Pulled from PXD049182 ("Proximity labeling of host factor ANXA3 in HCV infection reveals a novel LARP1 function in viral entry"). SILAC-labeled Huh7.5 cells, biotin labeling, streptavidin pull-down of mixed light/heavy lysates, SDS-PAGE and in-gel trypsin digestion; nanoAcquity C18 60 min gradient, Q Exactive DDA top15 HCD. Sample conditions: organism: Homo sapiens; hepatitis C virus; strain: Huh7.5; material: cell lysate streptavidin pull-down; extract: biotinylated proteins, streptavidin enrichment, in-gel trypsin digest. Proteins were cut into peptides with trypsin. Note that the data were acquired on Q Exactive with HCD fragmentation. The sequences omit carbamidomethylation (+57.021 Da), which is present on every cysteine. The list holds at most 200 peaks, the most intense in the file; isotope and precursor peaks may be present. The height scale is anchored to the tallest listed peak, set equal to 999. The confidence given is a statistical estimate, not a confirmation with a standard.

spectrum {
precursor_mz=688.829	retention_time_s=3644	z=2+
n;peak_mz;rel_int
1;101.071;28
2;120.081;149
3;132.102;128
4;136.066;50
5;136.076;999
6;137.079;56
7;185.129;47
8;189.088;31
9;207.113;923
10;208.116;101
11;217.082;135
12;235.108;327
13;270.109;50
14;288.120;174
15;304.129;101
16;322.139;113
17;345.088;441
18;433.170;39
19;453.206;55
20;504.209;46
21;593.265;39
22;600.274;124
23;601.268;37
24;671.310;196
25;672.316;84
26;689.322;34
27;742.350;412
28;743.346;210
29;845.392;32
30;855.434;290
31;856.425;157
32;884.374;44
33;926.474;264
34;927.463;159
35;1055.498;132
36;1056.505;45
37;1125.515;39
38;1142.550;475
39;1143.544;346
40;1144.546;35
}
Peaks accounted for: y9 927.463, y10 1055.498, y11 1142.550, b2 235.108, b3 322.139, y11-NH3 1125.515, b3-H2O 304.129, b4-NH3 433.170, a2 207.113, Imm-Q 101.071, Imm-F 120.081, a2 isotope 208.116, y10 isotope 1056.505, y11 isotope 1143.544, y11 2nd isotope 1144.546
Ranking:
1. SFSQPEAGGSHHK[+8.0142] (0.50)
2. anything else (0.50)